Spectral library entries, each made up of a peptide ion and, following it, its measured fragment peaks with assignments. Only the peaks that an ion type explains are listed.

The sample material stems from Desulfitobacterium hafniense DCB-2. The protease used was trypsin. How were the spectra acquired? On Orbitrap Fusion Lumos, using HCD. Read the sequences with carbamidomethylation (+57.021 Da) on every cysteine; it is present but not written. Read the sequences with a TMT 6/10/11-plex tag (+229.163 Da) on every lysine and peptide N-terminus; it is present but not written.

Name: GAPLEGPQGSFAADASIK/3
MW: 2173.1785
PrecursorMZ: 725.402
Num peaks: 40
120.081 25 imm(F)
155.082 5 int(GP)
187.072 4 int(EG)
191.118 3 int(FA-CO)
207.113 4 int(SF-CO)
219.113 4 int(FA)
226.119 23 int(PQ)
230.171 25 whole tag
235.108 3 int(SF)
258.109 5 int(AAD)
283.141 18 int(GPQ)
287.193 7 b1
330.235 10 a2
340.163 3 int(GPQG)
358.230 35 b2
376.277 58 y1
455.284 7 b3
489.362 30 y2
540.373 13 a4
568.368 53 b4
576.395 40 y3
647.432 39 y4
669.417 17 a5
697.411 86 b5
736.423 12 b6-H2O
744.448 3 y5-H2O
754.433 100 b6
762.459 33 y5
833.496 33 y6
904.534 25 y7
951.550 6 a8
979.546 14 b8
1036.567 8 b9
1051.603 9 y8
1095.604 3 a10
1105.589 15 b10-H2O
1123.599 8 b10
1138.635 3 y9
1195.655 5 y10
1306.698 3 y11-NH3
Reliability: confident, 99%

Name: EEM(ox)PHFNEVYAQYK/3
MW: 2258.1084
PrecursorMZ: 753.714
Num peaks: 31
110.072 33 imm(H)
120.081 17 imm(F)
136.076 17 imm(Y)
207.125 36 int(PH-CO)
230.171 75 whole tag
235.120 15 int(PH)
244.094 11 int(NE)
262.120 13 int(FN)
331.219 10 a1
359.215 19 b1
376.278 59 y1
391.163 9 int(FNE)
435.207 29 b5++
460.263 22 a2
488.258 76 b2
508.742 9 b6++
539.342 54 y2
565.763 25 b7++
571.295 100 b3-CH4SO
630.286 26 b8++
635.294 59 b3
650.374 18 y3-NH3
667.401 29 y3
668.348 23 b4-CH4SO
738.438 50 y4
805.408 30 b5-CH4SO
869.405 10 b5
901.502 58 y5
1000.570 15 y6
1129.612 8 y7
1243.655 10 y8
Reliability: confident, 99%

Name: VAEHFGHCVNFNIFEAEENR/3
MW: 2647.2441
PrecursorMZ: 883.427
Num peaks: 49
110.072 82 imm(H)
120.081 20 imm(F)
158.093 7 y1-NH3
167.093 32 int(GH-CO)
175.120 20 y1
195.088 16 int(GH)
230.171 24 whole tag
262.120 14 int(NF)
272.136 16 y2-NH3
277.120 8 int(FE)
289.163 31 y2
298.098 10 int(HC)
301.245 13 a1
329.240 22 b1
333.694 31 b4++
342.158 11 int(HFG)
348.157 7 int(FEA)
355.120 8 int(GHC)
374.151 7 int(CVN)
376.163 7 int(NFN)
400.278 23 b2
418.206 18 y3
435.739 18 b6++
501.326 19 a3
504.269 31 b7++
529.321 100 b3
547.249 7 y4
584.285 29 b8++
618.286 30 y5
633.819 9 b9++
638.385 32 a4
666.380 83 b4
690.840 22 b10++
747.329 14 y6
764.374 7 b11++
785.454 20 a5
812.884 7 b12-NH3++
813.449 46 b5
821.397 12 b12++
870.470 70 b6
894.398 41 y7
1007.482 20 y8
1104.499 8 y9-NH3
1121.525 31 y9
1268.593 26 y10
1365.611 10 y11-NH3
1382.636 37 y11
1481.704 19 y12
1641.736 13 y13
Reliability: confident, 99%

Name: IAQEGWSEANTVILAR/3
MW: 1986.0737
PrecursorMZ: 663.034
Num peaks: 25
159.092 100 imm(W)
175.120 14 y1
230.171 59 whole tag
246.157 5 y2
315.261 17 a1
343.256 37 b1
359.242 5 y3
414.294 15 b2
472.326 11 y4
528.790 22 y10-NH3++
529.291 25 y10-NH3++ isotope
542.353 19 b3
571.395 9 y5
671.396 14 b4
672.443 9 y6
728.417 36 b5
786.485 12 y7
840.500 5 y8-NH3
857.520 17 y8
886.508 24 a6
914.497 6 b6
986.566 8 y9
1056.571 27 y10-NH3
1057.574 32 y10-NH3 isotope
1073.598 12 y10
Reliability: confident, 99%

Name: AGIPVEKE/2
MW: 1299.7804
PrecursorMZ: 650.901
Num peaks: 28
169.134 3 int(PV-CO)
197.129 3 int(PV)
230.171 41 whole tag
273.213 10 a1
301.209 14 b1
326.172 3 int(PVE)
330.235 5 a2
358.231 52 b2
443.320 48 a3
471.315 54 b3
487.311 2 y2-H2O
505.321 19 y2
568.369 2 b4
577.374 5 b7++
586.379 6 int(VEK)
616.354 2 y3-H2O
634.364 16 y3
639.443 4 a5
641.895 2 p-H2O++
667.438 8 b5
683.432 6 int(PVEK)
733.433 6 y4
768.485 2 a6
796.481 10 b6
812.476 3 y5-H2O
830.486 100 y5
943.571 5 y6
1000.593 13 y7
Reliability: confident, 99%